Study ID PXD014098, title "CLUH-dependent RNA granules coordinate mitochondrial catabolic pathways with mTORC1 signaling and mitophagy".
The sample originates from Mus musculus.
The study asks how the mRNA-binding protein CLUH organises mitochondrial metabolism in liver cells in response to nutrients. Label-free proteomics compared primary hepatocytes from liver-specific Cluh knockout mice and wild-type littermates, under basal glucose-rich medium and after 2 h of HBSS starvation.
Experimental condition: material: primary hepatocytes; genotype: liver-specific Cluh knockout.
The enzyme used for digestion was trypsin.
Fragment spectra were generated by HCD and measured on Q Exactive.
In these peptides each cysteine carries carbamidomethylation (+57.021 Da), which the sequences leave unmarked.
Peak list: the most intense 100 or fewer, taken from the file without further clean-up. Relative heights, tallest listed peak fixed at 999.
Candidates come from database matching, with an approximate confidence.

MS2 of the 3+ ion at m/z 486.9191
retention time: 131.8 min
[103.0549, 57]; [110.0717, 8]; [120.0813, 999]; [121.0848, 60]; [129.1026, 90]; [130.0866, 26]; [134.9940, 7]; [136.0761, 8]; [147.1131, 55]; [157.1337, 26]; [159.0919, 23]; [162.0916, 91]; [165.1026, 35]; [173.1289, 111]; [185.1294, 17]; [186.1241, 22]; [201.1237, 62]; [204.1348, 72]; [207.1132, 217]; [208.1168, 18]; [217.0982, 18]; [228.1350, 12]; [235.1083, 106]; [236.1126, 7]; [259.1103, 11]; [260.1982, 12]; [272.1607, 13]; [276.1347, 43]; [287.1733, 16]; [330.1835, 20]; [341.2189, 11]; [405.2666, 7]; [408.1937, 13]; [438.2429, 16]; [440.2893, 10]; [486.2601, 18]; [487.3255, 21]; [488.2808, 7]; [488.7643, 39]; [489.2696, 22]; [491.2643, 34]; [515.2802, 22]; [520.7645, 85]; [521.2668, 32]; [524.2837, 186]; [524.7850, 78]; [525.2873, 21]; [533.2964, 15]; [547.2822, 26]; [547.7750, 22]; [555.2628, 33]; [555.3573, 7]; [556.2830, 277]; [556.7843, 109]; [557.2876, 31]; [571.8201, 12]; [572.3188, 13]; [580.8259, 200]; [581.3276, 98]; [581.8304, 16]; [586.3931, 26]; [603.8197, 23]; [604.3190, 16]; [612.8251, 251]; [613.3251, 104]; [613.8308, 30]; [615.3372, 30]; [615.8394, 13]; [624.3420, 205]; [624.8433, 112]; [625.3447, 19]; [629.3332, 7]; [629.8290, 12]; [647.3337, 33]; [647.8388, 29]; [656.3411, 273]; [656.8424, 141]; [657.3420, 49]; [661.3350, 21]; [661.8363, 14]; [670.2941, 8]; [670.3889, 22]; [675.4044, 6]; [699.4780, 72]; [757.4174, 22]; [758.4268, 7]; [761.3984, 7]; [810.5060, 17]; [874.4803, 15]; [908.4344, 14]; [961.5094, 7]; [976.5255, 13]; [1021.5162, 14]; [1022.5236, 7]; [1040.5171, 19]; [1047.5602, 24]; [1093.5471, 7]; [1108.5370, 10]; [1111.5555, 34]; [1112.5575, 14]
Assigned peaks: [(147.11, "y1 +K"), (204.13, "y2 +G"), (408.19, "y4 +GM[+15.9949]"), (555.26, "y5 +F"), (670.29, "y6 +D"), (1040.52, "y9 +TLR"), (520.76, "y9++"), (1111.56, "y10 +A"), (556.28, "y10++"), (612.83, "y11++ +I"), (656.34, "y12++ +S"), (235.11, "b2 +FS"), (129.10, "y1-H2O"), (130.09, "y1-NH3"), (186.12, "y2-H2O"), (287.17, "y3-CH4SO"), (491.26, "y5-CH4SO"), (976.53, "y9-CH4SO"), (488.76, "y9-CH4SO++"), (1047.56, "y10-CH4SO"), (1093.55, "y10-H2O"), (524.28, "y10-CH4SO++"), (547.28, "y10-H2O++"), (547.78, "y10-NH3++"), (580.83, "y11-CH4SO++"), (603.82, "y11-H2O++"), (624.34, "y12-CH4SO++"), (647.33, "y12-H2O++"), (217.10, "b2-H2O"), (330.18, "b3-H2O"), (207.11, "a2"), (157.13, "IA-CO internal"), (173.13, "SI-CO internal"), (185.13, "IA internal"), (201.12, "SI internal"), (272.16, "SIA internal"), (120.08, "imm(F)"), (121.08, "imm(F) M+1"), (208.12, "a2 M+1"), (236.11, "b2 M+1"), (489.27, "y9-CH4SO++ M+1"), (521.27, "y9++ M+1"), (524.79, "y10-CH4SO++ M+1"), (525.29, "y10-CH4SO++ M+2"), (556.78, "y10++ M+1"), (557.29, "y10++ M+2"), (581.33, "y11-CH4SO++ M+1"), (581.83, "y11-CH4SO++ M+2"), (604.32, "y11-H2O++ M+1"), (613.33, "y11++ M+1"), (613.83, "y11++ M+2"), (624.84, "y12-CH4SO++ M+1"), (625.34, "y12-CH4SO++ M+2"), (647.84, "y12-H2O++ M+1"), (656.84, "y12++ M+1"), (657.34, "y12++ M+2"), (1112.56, "y10 M+1")]
Candidate: FSIATLRDFGM[+15.9949]GK (99%)
Modifications: oxidation on M11; Formula: C65H103N17O19S; Calculated monoisotopic mass: 1457.7337 Da; Backbone bonds with an ion: 9 of 12; Taxon: Mus musculus; Neutral mass: 1457.735 Da; Stretches of unproven order: T5-R7, G10-M11